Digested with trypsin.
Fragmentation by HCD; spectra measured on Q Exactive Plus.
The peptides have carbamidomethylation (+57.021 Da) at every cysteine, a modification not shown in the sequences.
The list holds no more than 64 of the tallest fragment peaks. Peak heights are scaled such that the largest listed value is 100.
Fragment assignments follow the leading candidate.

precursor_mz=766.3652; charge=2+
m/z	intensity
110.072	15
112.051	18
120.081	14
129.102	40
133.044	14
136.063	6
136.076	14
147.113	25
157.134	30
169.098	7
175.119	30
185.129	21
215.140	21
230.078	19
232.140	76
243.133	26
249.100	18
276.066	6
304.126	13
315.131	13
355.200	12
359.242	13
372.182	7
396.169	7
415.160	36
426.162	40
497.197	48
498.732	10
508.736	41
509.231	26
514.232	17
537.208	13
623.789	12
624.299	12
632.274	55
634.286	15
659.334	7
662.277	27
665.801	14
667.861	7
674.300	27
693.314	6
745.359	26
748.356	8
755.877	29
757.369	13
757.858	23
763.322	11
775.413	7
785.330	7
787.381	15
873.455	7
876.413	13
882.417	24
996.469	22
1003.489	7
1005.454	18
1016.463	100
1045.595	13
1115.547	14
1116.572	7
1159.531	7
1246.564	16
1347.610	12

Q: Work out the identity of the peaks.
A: {"175.119": "y1 +R", "232.140": "y2 +G", "632.274": "y6", "745.359": "y7 +L", "882.417": "y8 +H", "996.469": "y9 +N", "498.732": "y9++", "1159.531": "y10 +Y", "1246.564": "y11 +S", "623.789": "y11++", "1347.610": "y12 +T", "674.300": "y12++", "185.129": "b2 +AI", "787.381": "b7", "665.801": "y12-NH3++", "355.200": "b4-H2O", "157.134": "a2", "757.369": "parent-H2O++", "757.858": "parent-NH3++", "110.072": "H immonium", "136.076": "Y immonium"}

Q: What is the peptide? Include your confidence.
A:
1. AITSYNHLGNNDGR	99%

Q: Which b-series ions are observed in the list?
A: b2 and b7.